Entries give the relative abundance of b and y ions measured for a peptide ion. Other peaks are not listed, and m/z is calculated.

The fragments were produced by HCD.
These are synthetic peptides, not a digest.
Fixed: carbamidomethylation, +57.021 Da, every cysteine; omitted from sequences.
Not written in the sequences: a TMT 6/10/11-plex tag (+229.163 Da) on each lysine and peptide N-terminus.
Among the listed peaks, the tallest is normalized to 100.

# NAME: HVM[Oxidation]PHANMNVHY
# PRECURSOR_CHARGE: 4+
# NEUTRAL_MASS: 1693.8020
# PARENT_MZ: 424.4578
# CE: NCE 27
mz	INTENSITY	assignment
182.08	26	y_1
184.12	11	b_1++
233.65	3	b_2++
283.15	19	b_5+++
306.83	7	b_6+++
307.17	14	b_3++
319.14	44	y_2
344.85	43	b_7+++
367.23	48	b_1
388.53	4	b_8+++
418.21	12	y_3
424.23	60	b_5++
426.54	15	b_9+++
459.74	20	b_6++
466.30	19	b_2
493.22	11	y_8++
516.77	50	b_7++
532.25	25	y_4
541.75	17	y_9++
582.29	30	b_8++
613.33	43	b_3
639.31	100	b_9++
663.29	20	y_5
688.84	15	b_10++
777.33	20	y_6
848.37	8	y_7
//

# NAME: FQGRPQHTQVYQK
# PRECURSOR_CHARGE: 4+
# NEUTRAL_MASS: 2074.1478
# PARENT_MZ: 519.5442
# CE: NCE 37
mz	INTENSITY	assignment
252.67	3	y_2++
334.20	2	y_3++
359.71	6	b_4++
360.87	11	b_7+++
376.28	75	y_1
377.24	2	b_1
394.55	29	b_8+++
408.24	2	b_5++
437.24	40	b_9+++
470.26	5	b_10+++
472.27	29	b_6++
504.33	89	y_2
540.80	44	b_7++
591.32	45	b_8++
655.35	100	b_9++
667.40	74	y_3
704.89	27	b_10++
718.42	3	b_4
766.47	15	y_4
786.42	6	b_11++
943.53	2	b_6
//

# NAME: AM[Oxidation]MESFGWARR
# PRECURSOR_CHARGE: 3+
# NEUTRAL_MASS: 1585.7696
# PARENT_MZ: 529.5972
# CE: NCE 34
mz	INTENSITY	assignment
175.12	54	y_1
201.63	3	y_3++
294.67	8	y_4++
301.21	13	b_1
323.18	16	y_5++
331.22	4	y_2
396.72	17	y_6++
402.26	10	y_3
440.23	100	y_7++
448.24	25	b_2
504.75	5	y_8++
570.27	14	y_9++
579.28	18	b_3
588.34	7	y_4
643.79	3	y_10++
645.36	21	y_5
706.84	7	b_10++
708.33	20	b_4
792.43	4	y_6
795.36	14	b_5
879.46	4	y_7
999.45	4	b_7
//

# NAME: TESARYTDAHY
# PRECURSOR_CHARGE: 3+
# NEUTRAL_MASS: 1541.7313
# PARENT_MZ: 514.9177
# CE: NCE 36
mz	INTENSITY	assignment
182.08	3	y_1
319.14	4	y_2
387.72	2	b_5++
390.18	2	y_3
460.26	3	b_2
519.77	1	b_7++
547.29	2	b_3
577.29	100	b_8++
612.81	29	b_9++
618.33	2	b_4
681.34	3	b_10++
769.32	1	y_6
996.45	3	y_8
1153.57	2	b_8
//

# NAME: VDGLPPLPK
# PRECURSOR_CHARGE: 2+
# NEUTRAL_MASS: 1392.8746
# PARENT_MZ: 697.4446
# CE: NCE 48
mz	INTENSITY	assignment
376.28	16	y_1
390.76	2	y_5++
444.27	13	b_2
473.33	100	y_2
501.29	48	b_3
614.37	29	b_4
683.47	11	y_4
711.42	4	b_5
780.52	17	y_5
950.62	1	y_7
//

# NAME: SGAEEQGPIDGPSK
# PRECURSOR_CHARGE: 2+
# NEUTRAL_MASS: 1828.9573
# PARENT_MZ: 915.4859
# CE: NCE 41
mz	INTENSITY	assignment
317.20	15	b_1
374.22	18	b_2
376.28	22	y_1
445.26	25	b_3
463.31	3	y_2
560.36	20	y_3
574.30	41	b_4
617.38	100	y_4
703.35	33	b_5
732.41	16	y_5
831.40	23	b_6
845.49	2	y_6
888.43	19	b_7
942.55	7	y_7
985.48	4	b_8
999.57	8	y_8
1098.56	3	b_9
1213.59	12	b_10
1270.61	2	b_11
//

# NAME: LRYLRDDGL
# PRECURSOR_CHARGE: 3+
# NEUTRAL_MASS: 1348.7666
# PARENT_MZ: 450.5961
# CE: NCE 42
mz	INTENSITY	assignment
132.10	100	y_1
189.12	29	y_2
250.18	95	b_2++
331.71	36	b_3++
343.25	68	b_1
388.26	23	b_4++
466.31	23	b_5++
499.36	7	b_2
504.27	34	y_8++
523.82	16	b_6++
575.28	45	y_5
688.36	23	y_6
775.50	20	b_4
851.43	27	y_7
//

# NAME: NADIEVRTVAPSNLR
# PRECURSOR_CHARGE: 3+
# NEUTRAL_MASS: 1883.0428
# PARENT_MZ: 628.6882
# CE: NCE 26
mz	INTENSITY	assignment
175.12	12	y_1
288.20	1	y_2
293.67	2	y_5++
344.21	3	b_1
415.25	2	b_2
507.30	1	y_9++
514.29	9	b_7++
530.28	48	b_3
556.83	100	y_10++
564.81	2	b_8++
586.33	8	y_5
614.35	15	b_9++
643.36	4	b_4
649.87	10	b_10++
657.37	6	y_6
677.89	46	y_12++
741.91	1	b_12++
756.44	2	y_7
770.93	1	y_14++
772.40	27	b_5
798.93	6	b_13++
855.47	4	b_14++
857.48	4	y_8
//

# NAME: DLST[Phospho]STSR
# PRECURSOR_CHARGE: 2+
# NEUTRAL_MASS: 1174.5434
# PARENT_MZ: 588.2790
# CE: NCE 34
mz	INTENSITY	assignment
175.12	76	y_1
262.15	25	y_2
345.20	80	b_1
363.20	13	y_3
450.23	100	y_4
458.28	37	b_2
545.31	25	b_3
831.36	7	y_7
//

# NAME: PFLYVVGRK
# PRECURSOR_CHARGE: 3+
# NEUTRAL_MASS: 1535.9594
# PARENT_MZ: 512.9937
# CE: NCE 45
mz	INTENSITY	assignment
266.69	1	y_2++
295.20	2	y_3++
327.22	2	b_1
344.74	3	y_4++
376.28	58	y_1
394.27	2	y_5++
474.29	74	b_2
475.80	5	y_6++
532.34	6	y_7++
581.35	1	b_8++
587.38	100	b_3
589.40	10	y_3
605.88	5	y_8++
688.47	12	y_4
750.44	62	b_4
787.54	14	y_5
849.51	17	b_5
948.58	3	b_6
950.60	28	y_6
1063.68	13	y_7
1210.75	12	y_8
//

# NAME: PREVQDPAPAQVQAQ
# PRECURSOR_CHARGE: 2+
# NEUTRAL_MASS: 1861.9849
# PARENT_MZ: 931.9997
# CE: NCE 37
mz	INTENSITY	assignment
147.08	15	y_1
218.11	11	y_2
346.17	5	y_3
526.29	5	b_7++
561.81	24	b_8++
610.34	6	b_9++
645.85	20	b_10++
709.88	50	b_11++
741.39	7	y_7
759.42	12	b_12++
823.45	13	b_13++
839.49	6	b_5
858.97	7	b_14++
909.48	6	y_9
954.52	100	b_6
1122.61	24	b_8
1290.70	6	b_10
//

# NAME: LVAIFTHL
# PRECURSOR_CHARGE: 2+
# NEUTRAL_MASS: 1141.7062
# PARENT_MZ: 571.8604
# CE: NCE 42
mz	INTENSITY	assignment
269.16	40	y_2
343.25	32	b_1
370.21	5	y_3
442.32	41	b_2
513.36	100	b_3
517.28	2	y_4
626.44	67	b_4
773.51	23	b_5
874.56	6	b_6
//